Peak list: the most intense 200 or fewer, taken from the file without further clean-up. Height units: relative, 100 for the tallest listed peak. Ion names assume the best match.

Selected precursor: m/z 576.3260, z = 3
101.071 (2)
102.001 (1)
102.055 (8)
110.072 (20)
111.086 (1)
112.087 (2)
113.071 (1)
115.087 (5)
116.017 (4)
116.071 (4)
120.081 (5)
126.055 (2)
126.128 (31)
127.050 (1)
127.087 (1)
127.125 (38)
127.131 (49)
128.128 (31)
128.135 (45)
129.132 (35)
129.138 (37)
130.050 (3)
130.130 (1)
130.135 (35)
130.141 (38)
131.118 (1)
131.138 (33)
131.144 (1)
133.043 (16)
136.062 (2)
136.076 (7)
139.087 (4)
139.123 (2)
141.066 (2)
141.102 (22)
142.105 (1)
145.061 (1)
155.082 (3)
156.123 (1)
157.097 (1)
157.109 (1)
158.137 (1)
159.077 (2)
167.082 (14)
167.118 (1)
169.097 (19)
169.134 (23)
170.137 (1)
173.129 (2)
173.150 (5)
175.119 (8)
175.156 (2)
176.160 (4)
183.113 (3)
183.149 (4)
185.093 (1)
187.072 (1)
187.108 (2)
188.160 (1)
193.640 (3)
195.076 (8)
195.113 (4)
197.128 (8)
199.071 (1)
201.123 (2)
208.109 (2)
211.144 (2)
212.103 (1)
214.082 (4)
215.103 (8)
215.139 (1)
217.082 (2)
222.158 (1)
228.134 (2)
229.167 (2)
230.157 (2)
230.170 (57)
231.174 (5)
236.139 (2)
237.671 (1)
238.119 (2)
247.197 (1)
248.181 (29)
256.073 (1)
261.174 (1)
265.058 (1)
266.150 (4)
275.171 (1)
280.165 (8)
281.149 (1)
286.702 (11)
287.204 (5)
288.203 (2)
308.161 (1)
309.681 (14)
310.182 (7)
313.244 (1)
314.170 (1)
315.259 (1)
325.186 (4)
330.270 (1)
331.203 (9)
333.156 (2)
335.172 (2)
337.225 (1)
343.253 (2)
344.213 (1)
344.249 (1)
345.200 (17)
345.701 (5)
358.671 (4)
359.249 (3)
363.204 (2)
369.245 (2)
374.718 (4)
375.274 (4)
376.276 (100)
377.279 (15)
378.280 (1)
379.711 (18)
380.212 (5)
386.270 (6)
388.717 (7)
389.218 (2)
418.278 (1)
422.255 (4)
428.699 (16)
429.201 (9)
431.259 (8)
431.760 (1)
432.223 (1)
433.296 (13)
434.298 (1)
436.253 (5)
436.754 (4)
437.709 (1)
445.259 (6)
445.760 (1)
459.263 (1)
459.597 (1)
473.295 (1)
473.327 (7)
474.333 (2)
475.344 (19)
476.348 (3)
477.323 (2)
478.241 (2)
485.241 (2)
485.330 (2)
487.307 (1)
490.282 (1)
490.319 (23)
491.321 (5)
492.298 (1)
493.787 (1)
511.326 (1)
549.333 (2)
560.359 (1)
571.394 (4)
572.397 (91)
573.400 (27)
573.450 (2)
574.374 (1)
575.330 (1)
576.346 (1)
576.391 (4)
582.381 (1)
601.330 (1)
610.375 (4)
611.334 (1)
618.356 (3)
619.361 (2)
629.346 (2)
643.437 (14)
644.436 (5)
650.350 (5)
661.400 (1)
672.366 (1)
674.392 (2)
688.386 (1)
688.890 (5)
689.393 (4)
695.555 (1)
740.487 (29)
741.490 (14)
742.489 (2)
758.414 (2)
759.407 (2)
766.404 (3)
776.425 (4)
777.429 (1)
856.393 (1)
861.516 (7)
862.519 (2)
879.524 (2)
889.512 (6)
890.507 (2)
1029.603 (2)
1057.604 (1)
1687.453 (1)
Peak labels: 376.276: y1 | 475.344: y2 | 572.397: y3 | 286.702: y3^2+ | 643.437: y4 | 740.487: y5 | 386.270: b1 | 193.640: b1^2+ | 549.333: b2 | 275.171: b2^2+ | 358.671: b3^2+ | 437.709: b5^2+ | 359.249: y1-NH3 | 618.356: b3-H3PO4 | 309.681: b3-H3PO4^2+ | 345.200: b4-H3PO4^2+ | 776.425: b5-H3PO4 | 856.393: b5-H2O | 388.717: b5-H3PO4^2+ | 428.699: b5-H2O^2+ | 889.512: b6-H3PO4 | 445.259: b6-H3PO4^2+ | 485.241: b6-H2O^2+ | 493.787: b7-H3PO4^2+ | 1057.604: b8-H3PO4 | 141.066: internal AS-H2O | 141.102: internal PA-CO | 159.077: internal AS | 169.097: internal PA | 169.134: internal PV-CO | 173.129: internal SL-CO | 183.113: internal SL-H2O | 183.149: internal LP-CO | 197.128: internal PV | 201.123: internal SL | 211.144: internal LP | 266.150: internal PAP | 112.087: Imm-R-NH3 | 136.076: Imm-Y | 230.170: tag ion | 126.128: tag reporter | 127.125: tag reporter | 127.131: tag reporter | 128.128: tag reporter | 128.135: tag reporter | 129.132: tag reporter | 129.138: tag reporter | 130.130: tag reporter | 130.135: tag reporter | 130.141: tag reporter | 131.138: tag reporter | 131.144: tag reporter | 142.105: internal PA-CO M+1 | 170.137: internal PV-CO M+1 | 231.174: tag ion M+1 | 287.204: y3^2+ M+1 | 310.182: b3-H3PO4^2+ M+1 | 345.701: b4-H3PO4^2+ M+1 | 377.279: y1 M+1 | 378.280: y1 M+2 | 389.218: b5-H3PO4^2+ M+1 | 429.201: b5-H2O^2+ M+1 | 445.760: b6-H3PO4^2+ M+1 | 476.348: y2 M+1 | 573.400: y3 M+1 | 619.361: b3-H3PO4 M+1 | 644.436: y4 M+1 | 741.490: y5 M+1 | 742.489: y5 M+2 | 777.429: b5-H3PO4 M+1 | 890.507: b6-H3PO4 M+1
Rank 1: [TMT6plex]-RYS[Phospho]ASLPAPVK[TMT6plex]
Match confidence: firm, 99%
Other contenders: none
PTMs: a TMT 6/10/11-plex tag on the N-terminus, phosphorylation on S3 and a TMT 6/10/11-plex tag on K11
Chemical formula: C70[13C]8H130N17[15N]2O22P
Error: -1.3 ppm
Bond coverage: 9 of 10
Species: Homo sapiens
Stretches of unproven order: A4-S5

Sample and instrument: Biological source: Homo sapiens. The sample: strain: MCF-7; material: cells; mixed conditions: estrogen; estrogen plus rapamycin. MS used: Q Exactive.